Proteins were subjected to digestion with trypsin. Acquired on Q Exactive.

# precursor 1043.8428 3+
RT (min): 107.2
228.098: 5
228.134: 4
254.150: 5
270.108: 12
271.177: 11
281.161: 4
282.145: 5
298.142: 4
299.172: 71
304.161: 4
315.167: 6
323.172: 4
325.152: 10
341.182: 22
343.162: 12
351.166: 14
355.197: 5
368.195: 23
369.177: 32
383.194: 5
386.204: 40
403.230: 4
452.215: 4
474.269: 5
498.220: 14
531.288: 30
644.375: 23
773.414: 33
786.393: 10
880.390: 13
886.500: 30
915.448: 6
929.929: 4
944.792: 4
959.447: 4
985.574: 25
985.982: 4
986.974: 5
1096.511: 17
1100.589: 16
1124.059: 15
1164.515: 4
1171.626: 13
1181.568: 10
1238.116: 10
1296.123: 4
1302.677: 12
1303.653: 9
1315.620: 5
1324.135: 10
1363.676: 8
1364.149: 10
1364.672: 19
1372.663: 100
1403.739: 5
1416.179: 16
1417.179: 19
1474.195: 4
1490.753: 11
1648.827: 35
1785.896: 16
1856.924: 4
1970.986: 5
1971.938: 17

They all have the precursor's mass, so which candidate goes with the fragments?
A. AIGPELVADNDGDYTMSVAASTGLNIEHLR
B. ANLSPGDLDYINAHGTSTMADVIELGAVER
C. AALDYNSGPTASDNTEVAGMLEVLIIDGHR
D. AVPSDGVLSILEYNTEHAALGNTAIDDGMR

B, namely ANLSPGDLDYINAHGTSTMADVIELGAVER. Matched b and y ions by option: 0 for A, 25 for B, 0 for C and 1 for D.

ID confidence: 0.99
Interpreted peaks: 304.16: y2, 403.23: y3, 474.27: y4, 531.29: y5, 644.38: y6, 773.41: y7, 886.50: y8, 985.57: y9, 1100.59: y10, 1171.63: y11, 1302.68: y12, 1490.75: y14, 1648.83: y16, 1785.90: y17, 1856.92: y18, 985.98: y19++, 1124.06: y21++, 1181.57: y22++, 1238.12: y23++, 1324.14: y25++, 1372.66: y26++, 1416.18: y27++, 299.17: b3, 386.20: b4, 1364.15: b27++, 1315.62: y25-NH3++, 1363.68: y26-H2O++, 281.16: b3-H2O, 282.15: b3-NH3, 368.20: b4-H2O, 369.18: b4-NH3, 271.18: a3, 228.13: int. NL, 270.11: int. PGD, 315.17: int. NLS, 355.20: int. LSPG, 383.19: int. PGDL, 498.22: int. PGDLD